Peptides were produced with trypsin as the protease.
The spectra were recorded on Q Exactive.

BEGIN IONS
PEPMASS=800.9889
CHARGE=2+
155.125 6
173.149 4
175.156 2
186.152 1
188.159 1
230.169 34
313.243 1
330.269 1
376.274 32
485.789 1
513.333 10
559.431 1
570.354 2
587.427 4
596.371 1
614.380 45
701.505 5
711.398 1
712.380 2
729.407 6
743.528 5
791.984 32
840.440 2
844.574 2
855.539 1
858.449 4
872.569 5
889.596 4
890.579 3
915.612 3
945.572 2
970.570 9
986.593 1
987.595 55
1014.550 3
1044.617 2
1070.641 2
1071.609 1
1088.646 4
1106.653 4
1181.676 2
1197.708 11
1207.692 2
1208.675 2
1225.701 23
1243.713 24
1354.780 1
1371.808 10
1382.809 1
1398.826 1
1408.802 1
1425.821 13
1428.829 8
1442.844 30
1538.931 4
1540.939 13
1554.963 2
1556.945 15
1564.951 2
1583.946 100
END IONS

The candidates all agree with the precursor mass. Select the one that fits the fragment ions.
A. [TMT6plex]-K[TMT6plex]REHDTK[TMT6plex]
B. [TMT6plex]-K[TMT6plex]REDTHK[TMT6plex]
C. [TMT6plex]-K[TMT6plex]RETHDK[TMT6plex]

B, namely [TMT6plex]-K[TMT6plex]REDTHK[TMT6plex]. b and y ions with a match: 8 for A, 12 for B and 8 for C.

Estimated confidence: confident
Fragment assignments: 987.595 b4 | 614.380 y3 | 230.169 tag ion | 791.984 prec-18^2 | 376.274 y1 | 1225.701 b6 | 1197.708 a6 | 513.333 y2 | 970.570 b4-17 | 729.407 y4 | 872.569 b3 | 743.528 b2 | 858.449 y5 | 1088.646 b5 | 587.427 b1 | 1014.550 y6 | 840.440 y5-18 | 1207.692 b6-18 | 844.574 a3 | 712.380 y4-17 | 1208.675 b6-17 | 1070.641 b5-18 | 596.371 y3-18 | 711.398 y4-18 | 485.789 b4-17^2 | 1071.609 b5-17 | 855.539 b3-17 | 559.431 a1